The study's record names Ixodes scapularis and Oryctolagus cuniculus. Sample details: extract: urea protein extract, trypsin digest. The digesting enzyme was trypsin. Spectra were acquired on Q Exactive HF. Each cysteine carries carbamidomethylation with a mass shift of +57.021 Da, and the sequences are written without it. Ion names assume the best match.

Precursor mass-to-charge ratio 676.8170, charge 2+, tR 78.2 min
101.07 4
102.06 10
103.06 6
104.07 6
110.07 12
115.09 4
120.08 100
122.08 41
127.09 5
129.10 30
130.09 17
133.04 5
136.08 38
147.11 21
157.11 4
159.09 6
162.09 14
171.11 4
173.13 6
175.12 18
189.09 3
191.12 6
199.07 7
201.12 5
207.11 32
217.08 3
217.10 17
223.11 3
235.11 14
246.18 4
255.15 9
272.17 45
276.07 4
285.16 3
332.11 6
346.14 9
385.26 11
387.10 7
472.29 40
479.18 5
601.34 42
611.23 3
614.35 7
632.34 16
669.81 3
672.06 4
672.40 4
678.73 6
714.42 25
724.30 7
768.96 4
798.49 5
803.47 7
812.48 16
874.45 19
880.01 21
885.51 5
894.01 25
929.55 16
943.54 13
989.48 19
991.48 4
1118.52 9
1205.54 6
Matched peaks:
| m/z | ion |
|---|---|
| 175.12 | y1 |
| 272.17 | y2 |
| 385.26 | y3 |
| 472.29 | y4 |
| 601.34 | y5 |
| 714.42 | y6 |
| 874.45 | y7 |
| 989.48 | y8 |
| 1118.52 | y9 |
| 1205.54 | y10 |
| 235.11 | b2 |
| 479.18 | b4 |
| 157.11 | y1-H2O |
| 255.15 | y2-NH3 |
| 217.10 | b2-H2O |
| 346.14 | b3-H2O |
| 207.11 | a2 |
| 173.13 | internal SL-CO |
| 189.09 | internal SE-CO |
| 199.07 | internal SE-H2O |
| 201.12 | internal SL |
| 217.08 | internal SE |
| 276.07 | internal DC |
| 332.11 | internal SED |
| 102.06 | immonium E |
| 120.08 | immonium F |
| 133.04 | immonium C(cam) |
Candidate: FSEDCLESLPR (confident)
Modified residues: only the fixed ones
Precursor mass error: +8.6 ppm
Intensity explained: 54%
Observed mass: 1351.619 Da